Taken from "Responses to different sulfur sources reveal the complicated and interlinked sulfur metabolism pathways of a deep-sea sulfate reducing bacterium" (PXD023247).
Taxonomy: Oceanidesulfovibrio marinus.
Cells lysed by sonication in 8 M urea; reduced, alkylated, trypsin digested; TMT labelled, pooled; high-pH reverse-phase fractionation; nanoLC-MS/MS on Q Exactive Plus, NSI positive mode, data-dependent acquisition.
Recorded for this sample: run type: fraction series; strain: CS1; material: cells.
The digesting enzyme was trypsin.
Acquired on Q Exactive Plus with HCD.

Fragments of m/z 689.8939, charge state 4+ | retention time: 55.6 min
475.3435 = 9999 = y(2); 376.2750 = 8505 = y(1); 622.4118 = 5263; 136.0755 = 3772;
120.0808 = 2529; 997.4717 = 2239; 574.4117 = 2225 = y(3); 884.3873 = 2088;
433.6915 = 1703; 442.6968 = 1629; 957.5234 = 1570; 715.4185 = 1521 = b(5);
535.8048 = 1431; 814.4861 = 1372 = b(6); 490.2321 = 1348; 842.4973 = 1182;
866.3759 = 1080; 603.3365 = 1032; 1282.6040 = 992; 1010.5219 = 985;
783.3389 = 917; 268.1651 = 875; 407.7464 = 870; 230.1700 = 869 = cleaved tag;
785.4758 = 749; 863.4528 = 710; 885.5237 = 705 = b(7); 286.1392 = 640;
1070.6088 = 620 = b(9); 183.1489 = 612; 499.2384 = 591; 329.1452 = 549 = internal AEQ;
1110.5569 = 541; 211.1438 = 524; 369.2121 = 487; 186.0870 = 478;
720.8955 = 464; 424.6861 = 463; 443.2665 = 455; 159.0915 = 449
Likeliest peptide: (+229.16)-VLDSAVANAEQLGGVDVDSLVVK(+229.16)
Confidence: 0.90
Mods: a TMT 6/10/11-plex tag on the N-terminus and a TMT 6/10/11-plex tag on K23
Theoretical neutral mass: 2755.5373 Da
Matched intensity: 41%
Backbone bonds with an ion: 7 of 22
From protein: Large ribosomal subunit protein uL22 (rplV, A0A6P1ZEH5)
Residues: 50-72
Protein's organism: Oceanidesulfovibrio marinus
Precursor neutral mass: 2755.546 Da